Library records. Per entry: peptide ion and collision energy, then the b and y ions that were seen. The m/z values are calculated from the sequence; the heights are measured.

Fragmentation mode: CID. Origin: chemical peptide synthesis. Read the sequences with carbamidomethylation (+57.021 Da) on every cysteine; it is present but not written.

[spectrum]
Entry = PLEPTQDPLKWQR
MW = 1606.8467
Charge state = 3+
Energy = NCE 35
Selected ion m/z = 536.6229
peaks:
152.092 1% <y2++>
175.119 1% <y1+>
211.144 14% <b2+>
245.132 1% <y3++>
303.178 1% <y2+>
309.180 1% <y4++>
340.187 14% <b3+>
365.722 1% <y5++>
414.248 20% <y6++>
437.239 1% <b4+>
471.761 2% <y7++>
489.257 5% <y3+>
586.315 3% <y9++>
617.352 4% <y4+>
634.841 100% <y10++>
653.346 1% <b11++>
666.346 1% <b6+>
699.362 63% <y11++>
717.375 1% <b12++>
730.436 1% <y5+>
755.904 22% <y12++>
781.373 10% <b7+>
827.489 6% <y6+>
878.425 1% <b8+>
942.516 1% <y7+>
991.509 1% <b9+>
1070.574 1% <y8+>
1119.604 1% <b10+>
1171.622 1% <y9+>
1268.675 1% <y10+>
1305.684 1% <b11+>

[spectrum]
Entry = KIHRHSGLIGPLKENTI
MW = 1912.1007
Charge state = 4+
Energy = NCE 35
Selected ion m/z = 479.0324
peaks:
179.120 1% <b4+++>
224.807 1% <b5+++>
233.150 4% <y2+>
242.186 1% <b2+>
253.817 1% <b6+++>
268.177 1% <b4++>
302.669 1% <y5++>
336.706 2% <b5++>
347.193 1% <y3+>
348.214 6% <b9+++>
359.211 1% <y6++>
367.221 34% <b10+++>
380.222 2% <b6++>
399.572 35% <b11+++>
407.737 18% <y7++>
408.733 9% <b7++>
436.248 14% <y8++>
437.267 24% <b12+++>
460.261 2% <y13+++>
465.275 16% <b8++>
492.790 1% <y9++>
512.295 1% <y14+++>
521.817 66% <b9++>
522.979 11% <b14+++>
535.346 1% <b4+>
549.332 1% <y10++>
550.328 100% <b10++>
560.993 1% <b15+++>
598.854 7% <b11++>
604.330 14% <y5+>
655.396 29% <b12++>
672.405 1% <b5+>
717.414 4% <y6+>
719.444 2% <b13++>
759.437 1% <b6+>
783.965 1% <b14++>
814.467 2% <y7+>
816.459 1% <b7+>
836.468 1% <y15++>
871.488 1% <y8+>
891.510 1% <b16++>
929.543 1% <b8+>
984.572 1% <y9+>

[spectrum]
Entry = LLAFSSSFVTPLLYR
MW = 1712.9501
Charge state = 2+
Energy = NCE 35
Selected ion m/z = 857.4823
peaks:
298.213 4% <b3+>
338.182 10% <y2+>
445.281 4% <b4+>
451.266 7% <y3+>
532.313 6% <b5+>
548.313 1% <y9++>
564.350 2% <y4+>
619.345 5% <b6+>
635.346 2% <y11++>
661.403 88% <y5+>
706.377 10% <b7+>
708.880 20% <y12++>
744.398 25% <y13++>
762.451 100% <y6+>
800.940 3% <y14++>
861.519 9% <y7+>
952.514 30% <b9+>
1008.588 43% <y8+>
1053.562 24% <b10+>
1095.620 45% <y9+>
1150.614 1% <b11+>
1182.652 43% <y10+>
1263.698 5% <b12+>
1269.684 39% <y11+>
1376.782 8% <b13+>
1416.752 9% <y12+>
1487.789 6% <y13+>
1539.846 4% <b14+>

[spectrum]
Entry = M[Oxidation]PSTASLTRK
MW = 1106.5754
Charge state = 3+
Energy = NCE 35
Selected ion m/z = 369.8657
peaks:
147.113 4% <y1+>
152.111 1% <y2++>
202.634 5% <y3++>
245.095 5% <b2+>
259.176 8% <y4++>
302.692 27% <y5++>
303.214 27% <y2+>
338.211 12% <y6++>
388.735 8% <y7++>
404.262 19% <y3+>
432.251 55% <y8++>
433.175 7% <b4+>
480.777 100% <y9++>
481.242 81% <b9++>
504.212 7% <b5+>
517.346 6% <y4+>
591.244 4% <b6+>
604.378 4% <y5+>
675.415 1% <y6+>
704.328 1% <b7+>
776.462 1% <y7+>
863.495 1% <y8+>

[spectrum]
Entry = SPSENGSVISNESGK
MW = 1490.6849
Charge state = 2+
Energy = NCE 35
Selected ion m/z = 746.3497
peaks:
272.124 3% <b3+>
291.166 10% <y3+>
401.167 13% <b4+>
417.222 1% <y8++>
420.209 9% <y4+>
489.249 1% <y10++>
515.210 14% <b5+>
534.252 16% <y5+>
546.270 3% <y11++>
572.231 6% <b6+>
610.791 3% <y12++>
621.284 100% <y6+>
654.307 10% <y13++>
659.263 7% <b7+>
702.834 28% <y14++>
734.368 93% <y7+>
758.332 11% <b8+>
833.436 39% <y8+>
871.416 25% <b9+>
920.468 29% <y9+>
958.448 4% <b10+>
977.490 53% <y10+>
1072.491 4% <b11+>
1091.533 52% <y11+>
1201.533 6% <b12+>
1220.575 12% <y12+>
1288.565 4% <b13+>
1307.607 18% <y13+>
1345.587 1% <b14+>
1404.660 1% <y14+>

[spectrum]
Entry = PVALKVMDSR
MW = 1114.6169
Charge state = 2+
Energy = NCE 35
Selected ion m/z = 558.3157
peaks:
175.119 3% <y1+>
197.128 5% <b2+>
255.176 1% <b5++>
262.151 86% <y2+>
268.166 17% <b3+>
304.147 1% <y5++>
304.710 1% <b6++>
368.195 3% <y6++>
370.230 3% <b7++>
377.178 3% <y3+>
381.250 11% <b4+>
424.737 1% <y7++>
460.255 17% <y8++>
471.260 1% <b9++>
508.218 12% <y4+>
509.345 13% <b5+>
509.789 13% <y9++>
607.287 31% <y5+>
608.413 14% <b6+>
735.382 24% <y6+>
739.453 4% <b7+>
848.466 10% <y7+>
854.480 100% <b8+>
919.503 19% <y8+>
941.512 1% <b9+>
1018.571 1% <y9+>

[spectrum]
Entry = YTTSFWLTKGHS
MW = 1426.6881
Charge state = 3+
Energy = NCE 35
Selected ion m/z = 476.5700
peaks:
150.569 1% <y3++>
243.109 1% <y2+>
265.118 11% <b2+>
265.140 11% <y5++>
300.130 1% <y3+>
321.682 1% <y6++>
366.166 1% <b3+>
414.722 2% <y7++>
428.225 1% <y4+>
453.198 2% <b4+>
488.256 3% <y8++>
529.273 3% <y5+>
531.772 11% <y9++>
564.790 1% <b9++>
582.296 100% <y10++>
593.301 2% <b10++>
600.266 1% <b5+>
632.820 22% <y11++>
642.357 2% <y6+>
661.830 2% <b11++>
786.346 1% <b6+>
828.436 1% <y7+>
899.430 1% <b7+>
975.505 1% <y8+>
1062.537 1% <y9+>